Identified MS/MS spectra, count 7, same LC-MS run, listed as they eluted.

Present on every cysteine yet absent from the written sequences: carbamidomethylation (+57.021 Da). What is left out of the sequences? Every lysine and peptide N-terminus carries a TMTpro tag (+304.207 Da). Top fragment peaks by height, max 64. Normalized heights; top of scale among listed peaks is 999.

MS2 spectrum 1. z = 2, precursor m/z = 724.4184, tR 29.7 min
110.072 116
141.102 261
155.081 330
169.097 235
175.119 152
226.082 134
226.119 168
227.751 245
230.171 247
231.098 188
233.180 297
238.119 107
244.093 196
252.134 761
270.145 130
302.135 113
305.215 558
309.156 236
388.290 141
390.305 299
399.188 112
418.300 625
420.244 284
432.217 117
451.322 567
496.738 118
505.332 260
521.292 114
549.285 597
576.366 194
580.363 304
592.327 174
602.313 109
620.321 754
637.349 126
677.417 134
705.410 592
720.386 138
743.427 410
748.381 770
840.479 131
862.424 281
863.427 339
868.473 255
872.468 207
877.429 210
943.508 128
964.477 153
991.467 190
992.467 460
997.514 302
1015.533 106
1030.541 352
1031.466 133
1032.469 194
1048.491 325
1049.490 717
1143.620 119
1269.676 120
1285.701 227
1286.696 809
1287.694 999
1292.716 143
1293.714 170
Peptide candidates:
* LSAEYEK, probability 99%
Marked peaks: 418.300 is b1, 705.410 is b4, 451.322 is y1, 305.215 is cleaved tag, 743.427 is y3, 1030.541 is y6, 580.363 is y2, 997.514 is b6, 390.305 is a1, 505.332 is b2, 868.473 is b5, 872.468 is y4, 576.366 is b3, 677.417 is a4, 840.479 is a5, 943.508 is y5

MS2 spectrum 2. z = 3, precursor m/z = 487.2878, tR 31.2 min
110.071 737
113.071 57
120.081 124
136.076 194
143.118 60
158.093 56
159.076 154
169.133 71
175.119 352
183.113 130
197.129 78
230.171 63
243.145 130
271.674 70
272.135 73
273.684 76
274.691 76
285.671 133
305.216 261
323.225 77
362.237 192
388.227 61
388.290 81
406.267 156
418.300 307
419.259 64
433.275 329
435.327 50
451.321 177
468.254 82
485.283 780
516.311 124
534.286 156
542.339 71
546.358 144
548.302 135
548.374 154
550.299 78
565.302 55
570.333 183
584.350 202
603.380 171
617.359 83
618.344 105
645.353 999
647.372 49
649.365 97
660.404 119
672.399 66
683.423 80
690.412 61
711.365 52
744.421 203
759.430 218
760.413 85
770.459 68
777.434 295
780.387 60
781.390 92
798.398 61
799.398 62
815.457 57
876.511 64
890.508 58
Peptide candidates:
* LQGSSVVPVNR, probability 90%
Marked peaks: 485.283 is y4, 175.119 is y1, 418.300 is b1, 777.434 is b5, 305.216 is cleaved tag, 759.430 is b5-H2O, 584.350 is y5, 603.380 is b3, 546.358 is b2, 243.145 is y4^2+, 760.413 is b5-NH3, 468.254 is y4-NH3, 683.423 is y6, 272.135 is y2-NH3, 770.459 is y7, 672.399 is b4-H2O, 876.511 is b6, 690.412 is b4, 388.227 is y3, 158.093 is y1-NH3

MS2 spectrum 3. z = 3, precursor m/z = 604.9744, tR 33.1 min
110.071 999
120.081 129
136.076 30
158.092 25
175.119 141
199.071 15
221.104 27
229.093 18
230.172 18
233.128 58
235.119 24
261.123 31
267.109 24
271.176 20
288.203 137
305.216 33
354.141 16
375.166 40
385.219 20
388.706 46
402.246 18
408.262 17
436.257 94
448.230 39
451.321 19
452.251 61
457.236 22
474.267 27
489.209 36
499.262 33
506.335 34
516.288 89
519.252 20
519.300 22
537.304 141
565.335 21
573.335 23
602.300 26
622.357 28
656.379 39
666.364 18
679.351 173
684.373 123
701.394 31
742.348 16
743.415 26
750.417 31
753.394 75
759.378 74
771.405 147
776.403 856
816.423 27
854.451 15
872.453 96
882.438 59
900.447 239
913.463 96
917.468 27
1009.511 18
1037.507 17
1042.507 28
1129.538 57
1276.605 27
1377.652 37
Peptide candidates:
* MTFSEHPYNNLR, probability 99%
Marked peaks: 110.071 is immonium H, 776.403 is y6, 900.447 is b5, 679.351 is y5, 771.405 is b4, 175.119 is y1, 537.304 is b2, 288.203 is y2, 120.081 is immonium F, 684.373 is b3, 872.453 is a5, 913.463 is y7, 436.257 is b1, 516.288 is y4, 753.394 is b4-H2O, 759.378 is y6-NH3, 882.438 is b5-H2O, 233.128 is int. PY-CO, 1129.538 is y9, 388.706 is y6^2+, 375.166 is int. PYN, 656.379 is a3, 1377.652 is y11, 489.209 is int. PYNN, 305.216 is cleaved tag, 499.262 is y4-NH3, 261.123 is int. PY, 136.076 is immonium Y, 1042.507 is y8, 1276.605 is y10, 158.092 is y1-NH3, 235.119 is int. HP, 267.109 is int. EH, 457.236 is y7^2+, 385.219 is y3-NH3, 271.176 is y2-NH3, 519.252 is b6^2+, 402.246 is y3, 666.364 is b3-H2O, 229.093 is int. NN, 1009.511 is a6, 408.262 is a1, 1037.507 is b6, 354.141 is int. SEH

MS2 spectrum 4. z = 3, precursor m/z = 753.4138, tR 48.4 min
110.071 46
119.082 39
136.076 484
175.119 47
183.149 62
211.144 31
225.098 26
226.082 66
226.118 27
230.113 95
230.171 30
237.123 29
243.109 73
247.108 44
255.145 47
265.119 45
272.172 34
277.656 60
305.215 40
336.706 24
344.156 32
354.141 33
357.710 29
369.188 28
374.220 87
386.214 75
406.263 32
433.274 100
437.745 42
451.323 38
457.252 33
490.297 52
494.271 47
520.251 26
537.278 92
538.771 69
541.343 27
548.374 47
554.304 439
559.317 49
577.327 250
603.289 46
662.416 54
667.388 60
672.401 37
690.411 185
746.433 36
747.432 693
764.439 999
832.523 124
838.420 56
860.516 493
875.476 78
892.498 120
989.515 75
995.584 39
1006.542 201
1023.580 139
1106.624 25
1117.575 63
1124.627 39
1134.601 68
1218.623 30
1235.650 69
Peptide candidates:
* QGSIGLYTQNQPLPAGGPR, probability 99%
Marked peaks: 764.439 is y8, 747.432 is b5, 860.516 is b6, 136.076 is immonium Y, 554.304 is y6, 577.327 is b3, 1006.542 is y10, 690.411 is b4, 1023.580 is b7, 832.523 is a6, 892.498 is y9, 433.274 is b1, 230.113 is int. TQ, 537.278 is y6-NH3, 875.476 is y9-NH3, 386.214 is y4, 989.515 is y10-NH3, 243.109 is int. QN, 1235.650 is y12, 1134.601 is y11, 1117.575 is y11-NH3, 183.149 is int. PL-CO, 277.656 is y6^2+, 667.388 is y7, 662.416 is a4, 490.297 is b2, 559.317 is b3-H2O, 175.119 is y1, 255.145 is y2-NH3, 265.119 is int. YT, 247.108 is int. YT-H2O, 305.215 is cleaved tag, 995.584 is a7, 1124.627 is b8, 672.401 is b4-H2O, 272.172 is y2, 457.252 is y5, 344.156 is int. TQN, 211.144 is int. PL, 1218.623 is y12-NH3, 237.123 is int. YT-CO, 369.188 is y4-NH3, 226.118 is int. QP, 1106.624 is b8-H2O

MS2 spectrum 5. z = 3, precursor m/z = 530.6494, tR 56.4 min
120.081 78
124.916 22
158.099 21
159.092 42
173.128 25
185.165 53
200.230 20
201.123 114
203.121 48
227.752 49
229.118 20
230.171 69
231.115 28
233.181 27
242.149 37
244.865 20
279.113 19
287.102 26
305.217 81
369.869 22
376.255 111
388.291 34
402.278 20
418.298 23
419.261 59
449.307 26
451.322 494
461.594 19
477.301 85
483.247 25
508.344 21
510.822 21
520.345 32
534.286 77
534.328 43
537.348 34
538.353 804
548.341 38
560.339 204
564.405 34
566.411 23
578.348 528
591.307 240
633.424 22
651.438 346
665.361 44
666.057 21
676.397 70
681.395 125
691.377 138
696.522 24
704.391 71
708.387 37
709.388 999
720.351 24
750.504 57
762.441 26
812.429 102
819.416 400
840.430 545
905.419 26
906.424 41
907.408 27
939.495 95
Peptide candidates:
* ATTMMVLSK, probability 99%
Marked peaks: 709.388 is b4, 538.353 is y2, 840.430 is b5, 578.348 is b3, 451.322 is y1, 651.438 is y3, 560.339 is b3-H2O, 691.377 is b4-H2O, 681.395 is a4, 201.123 is int. LS, 376.255 is b1, 812.429 is a5, 939.495 is b6, 477.301 is b2, 305.217 is cleaved tag, 750.504 is y4, 203.121 is int. MV-CO, 520.345 is y2-H2O, 231.115 is int. MV, 449.307 is a2, 173.128 is int. LS-CO, 633.424 is y3-H2O

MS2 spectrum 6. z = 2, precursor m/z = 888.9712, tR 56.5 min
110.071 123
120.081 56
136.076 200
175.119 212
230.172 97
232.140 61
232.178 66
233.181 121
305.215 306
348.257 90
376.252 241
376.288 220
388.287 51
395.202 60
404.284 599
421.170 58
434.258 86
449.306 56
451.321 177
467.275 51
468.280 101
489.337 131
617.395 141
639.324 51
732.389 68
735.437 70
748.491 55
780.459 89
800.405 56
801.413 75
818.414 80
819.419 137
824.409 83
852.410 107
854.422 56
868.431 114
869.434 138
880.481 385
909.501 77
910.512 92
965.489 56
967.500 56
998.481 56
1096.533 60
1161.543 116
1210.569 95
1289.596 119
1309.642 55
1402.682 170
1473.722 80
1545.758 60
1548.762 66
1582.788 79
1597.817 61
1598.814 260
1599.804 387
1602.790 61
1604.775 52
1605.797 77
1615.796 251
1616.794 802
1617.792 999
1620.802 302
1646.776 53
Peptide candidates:
* ALQYEQTLMYGR, probability 99%
Marked peaks: 305.215 is cleaved tag, 376.252 is b1, 175.119 is y1, 136.076 is immonium Y, 617.395 is b3, 489.337 is b2, 868.431 is y7, 348.257 is a1, 780.459 is b4, 909.501 is b5, 232.140 is y2, 1602.790 is b11, 395.202 is y3, 639.324 is y5

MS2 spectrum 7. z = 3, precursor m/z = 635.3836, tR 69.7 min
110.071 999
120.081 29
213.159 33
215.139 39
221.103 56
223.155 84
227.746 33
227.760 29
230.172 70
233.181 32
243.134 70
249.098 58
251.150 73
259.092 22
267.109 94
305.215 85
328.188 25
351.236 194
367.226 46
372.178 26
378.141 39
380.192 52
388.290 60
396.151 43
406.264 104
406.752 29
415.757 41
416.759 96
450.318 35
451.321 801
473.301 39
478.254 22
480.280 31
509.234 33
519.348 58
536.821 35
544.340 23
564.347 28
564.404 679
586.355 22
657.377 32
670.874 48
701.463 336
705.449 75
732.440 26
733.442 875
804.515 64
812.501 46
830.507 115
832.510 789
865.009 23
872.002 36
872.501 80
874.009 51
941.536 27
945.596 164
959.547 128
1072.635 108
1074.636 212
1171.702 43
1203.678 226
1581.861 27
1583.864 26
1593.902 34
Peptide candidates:
* TLDVVLEEHLK, probability 99%
Marked peaks: 110.071 is immonium H, 733.442 is b4, 451.321 is y1, 832.510 is b5, 564.404 is y2, 701.463 is y3, 1203.678 is b8, 1074.636 is b7, 351.236 is y3^2+, 945.596 is b6, 959.547 is y5, 830.507 is y4, 1072.635 is y6, 406.264 is b1, 267.109 is int. EH, 305.215 is cleaved tag, 223.155 is int. HL-CO, 705.449 is a4, 251.150 is int. HL, 243.134 is int. LE, 804.515 is a5, 249.098 is int. EH-H2O, 519.348 is b2, 380.192 is int. EHL, 670.874 is b9^2+, 812.501 is y4-H2O, 396.151 is int. EEH, 1171.702 is y7, 415.757 is y4^2+, 215.139 is int. LE-CO, 378.141 is int. EEH-H2O, 536.821 is y6^2+, 213.159 is int. VL, 509.234 is int. LEEH, 480.280 is y5^2+, 406.752 is y4-H2O^2+, 941.536 is y5-H2O, 372.178 is int. LEE, 328.188 is int. LDV, 586.355 is y7^2+, 259.092 is int. EE

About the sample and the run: Species of origin: Homo sapiens. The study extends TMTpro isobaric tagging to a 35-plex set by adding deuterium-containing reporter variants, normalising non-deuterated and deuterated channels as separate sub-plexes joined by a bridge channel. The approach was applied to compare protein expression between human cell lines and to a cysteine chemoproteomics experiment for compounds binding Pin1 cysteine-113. Sample conditions: material: cells. Peptides were generated by digestion with trypsin. Precursor fragmentation: HCD.